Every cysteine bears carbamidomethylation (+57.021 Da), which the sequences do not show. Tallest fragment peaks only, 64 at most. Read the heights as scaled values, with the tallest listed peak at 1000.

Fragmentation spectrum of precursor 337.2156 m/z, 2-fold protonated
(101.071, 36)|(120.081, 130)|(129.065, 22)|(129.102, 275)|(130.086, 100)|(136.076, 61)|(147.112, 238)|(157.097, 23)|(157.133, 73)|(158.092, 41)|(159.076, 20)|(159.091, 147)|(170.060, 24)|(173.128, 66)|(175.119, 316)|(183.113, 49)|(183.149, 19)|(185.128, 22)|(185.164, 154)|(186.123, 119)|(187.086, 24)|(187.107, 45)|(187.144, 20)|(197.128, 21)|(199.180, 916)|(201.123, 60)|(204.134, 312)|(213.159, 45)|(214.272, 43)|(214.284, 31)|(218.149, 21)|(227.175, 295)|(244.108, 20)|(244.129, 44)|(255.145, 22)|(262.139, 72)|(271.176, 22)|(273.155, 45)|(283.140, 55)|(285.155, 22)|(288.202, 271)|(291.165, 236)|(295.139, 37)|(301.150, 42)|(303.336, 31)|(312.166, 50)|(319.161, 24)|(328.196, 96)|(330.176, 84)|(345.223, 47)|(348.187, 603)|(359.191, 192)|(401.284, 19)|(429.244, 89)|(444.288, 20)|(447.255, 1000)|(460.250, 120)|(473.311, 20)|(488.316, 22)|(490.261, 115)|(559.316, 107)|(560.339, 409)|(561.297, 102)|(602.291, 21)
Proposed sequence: LLVGSGK (confident, 99%)
Mods: none
Chemical formula: C30H56N8O9
Theoretical neutral mass: 672.4170 Da
Mass error: -0.6 ppm
Backbone bonds with an ion: 6 of 6
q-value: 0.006
Neutral mass: 672.417 Da
Peak labels: {"y1": 147.112, "y2": 204.134, "y3": 291.165, "y4": 348.187, "y5": 447.255, "y6": 560.339, "b2": 227.175, "y1-H2O": 129.102, "y1-NH3": 130.086, "y2-H2O": 186.123, "y2-NH3": 187.107, "y3-H2O": 273.155, "y4-H2O": 330.176, "y5-H2O": 429.244, "a2": 199.180, "internal VG": 157.097, "internal LV-CO": 185.164, "internal LV": 213.159, "internal VGS": 244.129, "internal VGSG": 301.150}

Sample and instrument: The digest was prepared with trypsin. These spectra were measured on Q Exactive HF.